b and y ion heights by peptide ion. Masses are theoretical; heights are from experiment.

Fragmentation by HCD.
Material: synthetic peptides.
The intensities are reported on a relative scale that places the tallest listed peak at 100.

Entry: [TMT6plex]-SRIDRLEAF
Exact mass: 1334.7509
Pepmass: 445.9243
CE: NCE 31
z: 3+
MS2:
166.086	100 (y1)
237.123	19 (y2)
237.155	31 (b2++)
317.202	2 (b1)
351.211	50 (b4++)
429.261	10 (b5++)
550.325	24 (b7++)
585.843	10 (b8++)
635.351	33 (y5)
701.414	7 (b4)
750.378	12 (y6)
863.462	17 (y7)

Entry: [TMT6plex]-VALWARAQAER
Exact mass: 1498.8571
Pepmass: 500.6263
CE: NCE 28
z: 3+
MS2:
175.119	78 (y1)
287.651	3 (y5++)
304.162	2 (y2)
329.239	10 (b1)
365.701	3 (y6++)
375.199	6 (y3)
400.276	13 (b2)
401.220	4 (y7++)
463.792	21 (b6++)
503.257	11 (y4)
513.360	42 (b3)
550.802	3 (y9++)
563.340	14 (b8++)
574.294	23 (y5)
586.320	19 (y10++)
598.859	19 (b9++)
663.380	100 (b10++)
699.439	10 (b4)
770.476	3 (b5)

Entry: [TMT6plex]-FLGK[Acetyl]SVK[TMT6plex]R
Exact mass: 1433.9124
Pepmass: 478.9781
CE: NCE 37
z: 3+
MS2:
175.119	100 (y1)
316.226	9 (y3++)
359.228	7 (b4++)
359.742	7 (y4++)
377.239	53 (b1)
402.744	10 (b5++)
444.795	4 (y5++)
473.306	87 (y6++)
490.323	40 (b2)
529.848	88 (y7++)
547.344	37 (b3)
630.908	94 (b7++)
717.450	35 (b4)
804.482	31 (b5)
903.550	12 (b6)
945.604	9 (y6)
1058.688	8 (y7)

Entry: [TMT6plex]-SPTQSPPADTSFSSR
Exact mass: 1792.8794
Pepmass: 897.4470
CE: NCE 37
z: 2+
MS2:
175.119	16 (y1)
262.151	4 (y2)
317.202	76 (b1)
349.183	5 (y3)
414.255	1 (b2)
484.228	3 (y9++)
496.251	4 (y4)
515.303	15 (b3)
532.754	14 (y10++)
583.283	7 (y5)
640.299	5 (y12++)
643.361	34 (b4)
684.331	100 (y6)
730.393	52 (b5)
739.350	2 (y14++)
799.358	6 (y7)
827.446	2 (b6)
870.395	4 (y8)
967.448	17 (y9)
995.536	4 (b8)
1064.501	70 (y10)
1110.563	18 (b9)
1151.533	26 (y11)
1211.611	2 (b10)
1279.591	6 (y12)
1298.643	2 (b11)
1380.639	6 (y13)
1445.711	1 (b12)
1477.692	42 (y14)
1619.775	5 (b14)

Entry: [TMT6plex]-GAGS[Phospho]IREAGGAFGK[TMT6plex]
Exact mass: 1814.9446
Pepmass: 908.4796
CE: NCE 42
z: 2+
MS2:
287.192	57 (b1)
358.229	64 (b2)
376.276	79 (y1)
415.250	66 (b3)
433.297	100 (y2)
483.266	5 (y8++)
561.317	15 (y9++)
580.366	61 (y3)
617.859	38 (y10++)
651.403	22 (y4)
708.424	33 (y5)
765.446	50 (y6)
836.483	56 (y7)
965.525	34 (y8)
1121.626	24 (y9)
1234.711	7 (y10)

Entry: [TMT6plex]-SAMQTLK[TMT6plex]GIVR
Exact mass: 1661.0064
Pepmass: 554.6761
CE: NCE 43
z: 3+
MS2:
175.119	100 (y1)
274.187	8 (y2)
317.202	20 (b1)
387.271	4 (y3)
388.239	41 (b2)
401.279	5 (y5++)
444.293	18 (y4)
457.821	6 (y6++)
508.345	5 (y7++)
519.280	37 (b3)
609.868	25 (b7++)
637.894	13 (y9++)
638.378	78 (b8++)
647.338	27 (b4)
673.413	19 (y10++)
694.920	24 (b9++)
748.386	23 (b5)
801.551	7 (y5)
861.470	11 (b6)
1015.683	7 (y7)
1143.741	4 (y8)
1275.750	6 (b8)

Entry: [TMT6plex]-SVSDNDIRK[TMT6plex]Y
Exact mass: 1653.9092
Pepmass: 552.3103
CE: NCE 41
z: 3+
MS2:
182.081	8 (y1)
317.202	18 (b1)
348.224	3 (y3++)
404.766	100 (y4++)
416.271	17 (b2)
503.303	10 (b3)
519.301	15 (y6++)
539.339	29 (y2)
618.330	47 (b4)
620.330	4 (y8++)
669.864	4 (y9++)
732.373	13 (b5)
847.399	67 (b6)
960.484	4 (b7)

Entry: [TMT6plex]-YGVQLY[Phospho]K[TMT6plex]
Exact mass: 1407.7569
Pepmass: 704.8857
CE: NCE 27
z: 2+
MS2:
376.276	23 (y1)
393.234	73 (b1)
450.255	39 (b2)
549.323	100 (b3)
619.305	34 (y2)
677.382	62 (b4)
732.389	53 (y3)
790.466	28 (b5)
860.448	17 (y4)
959.516	18 (y5)
1016.538	64 (y6)
1033.496	15 (b6)